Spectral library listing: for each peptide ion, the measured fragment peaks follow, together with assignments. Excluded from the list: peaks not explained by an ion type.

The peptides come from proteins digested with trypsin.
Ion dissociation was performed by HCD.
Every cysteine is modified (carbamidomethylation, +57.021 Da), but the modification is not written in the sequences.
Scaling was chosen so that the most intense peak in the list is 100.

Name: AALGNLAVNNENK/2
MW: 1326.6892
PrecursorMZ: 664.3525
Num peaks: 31
115.087 13 a2
129.102 17 y1-H2O
143.081 19 b2
147.112 11 y1
171.113 7 int. LG
226.083 6 int. NE-H2O
242.150 10 int. ALG
244.092 12 int. NE
256.165 12 b3
261.155 14 y2
285.156 25 int. LGN
299.171 12 int. NLA
313.188 6 b4
356.193 7 int. ALGN
390.198 7 y3
410.203 28 b5-NH3
427.230 7 b5
504.241 10 y4
523.289 9 b6-NH3
540.314 8 b6
594.318 6 b7-NH3
601.257 11 y5-NH3
618.285 37 y5
717.353 50 y6
771.360 7 y7-NH3
788.389 100 y7
901.476 26 y8
1015.516 19 y9
1055.516 9 y10-NH3
1072.540 52 y10
1185.619 7 y11
Reliability: 0.99

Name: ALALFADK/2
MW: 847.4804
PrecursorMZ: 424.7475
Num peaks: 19
120.081 99 Imm-F
129.103 34 y1-H2O
130.087 23 y1-NH3
147.113 36 y1
157.133 100 a2
185.128 48 b2
233.165 27 int. LF-CO
256.164 9 b3
261.160 16 int. LF
262.139 14 y2
332.196 12 int. ALF
333.178 20 y3
334.136 7 int. FAD
389.235 12 y7++
480.244 28 y4
587.354 19 b6
593.331 11 y5
664.362 67 y6
777.444 16 y7
Reliability: 0.99

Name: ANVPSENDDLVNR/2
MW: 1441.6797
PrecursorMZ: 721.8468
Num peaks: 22
157.097 6 int. PS-CO
169.061 9 b2-NH3
175.119 8 y1
185.092 10 int. PS
186.087 100 b2
257.161 11 a3
285.156 12 b3
289.163 8 y2
388.229 5 y3
501.314 13 y4
543.201 6 int. PSEND
571.260 5 y10-NH3++
579.771 58 y10++
616.340 13 y5
629.302 6 y11++
731.363 7 y6
845.408 14 y7
974.456 13 y8
1061.490 31 y9
1141.519 4 y10-NH3
1158.540 95 y10
1257.620 4 y11
Reliability: 0.99